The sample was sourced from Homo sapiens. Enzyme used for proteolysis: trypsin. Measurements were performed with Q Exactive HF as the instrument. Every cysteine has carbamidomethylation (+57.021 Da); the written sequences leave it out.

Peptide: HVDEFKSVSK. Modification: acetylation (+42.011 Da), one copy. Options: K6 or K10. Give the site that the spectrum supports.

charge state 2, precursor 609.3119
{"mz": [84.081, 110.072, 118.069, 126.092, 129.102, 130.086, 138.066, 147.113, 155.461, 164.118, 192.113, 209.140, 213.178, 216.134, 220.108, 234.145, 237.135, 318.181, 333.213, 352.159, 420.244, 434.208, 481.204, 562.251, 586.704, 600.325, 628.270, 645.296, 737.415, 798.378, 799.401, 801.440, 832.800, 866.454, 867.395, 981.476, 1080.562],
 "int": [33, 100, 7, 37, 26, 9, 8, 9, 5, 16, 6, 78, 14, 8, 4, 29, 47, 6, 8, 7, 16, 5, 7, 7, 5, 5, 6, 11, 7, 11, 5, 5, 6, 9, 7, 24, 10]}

What is seen for y2 at 234.145, y4 at 420.244 and b6 at 798.378 fits K6 and does not fit K10. Localized to K6: HVDEFK(+42.01)SVSK.

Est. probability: 99%
Peak labels:
147.113	y1
234.145	y2
333.213	y3
420.244	y4
737.415	y6
866.454	y7
981.476	y8
1080.562	y9
237.135	b2
352.159	b3
481.204	b4
628.270	b5
798.378	b6
129.102	y1-H2O
130.086	y1-NH3
216.134	y2-H2O
867.395	b7-H2O
434.208	b7-H2O++
209.140	a2
318.181	int FK(+42.01)
562.251	int DEFK(+42.01)
84.081	K-NH3 immonium
110.072	H immonium
126.092	K(ac)-NH3 immonium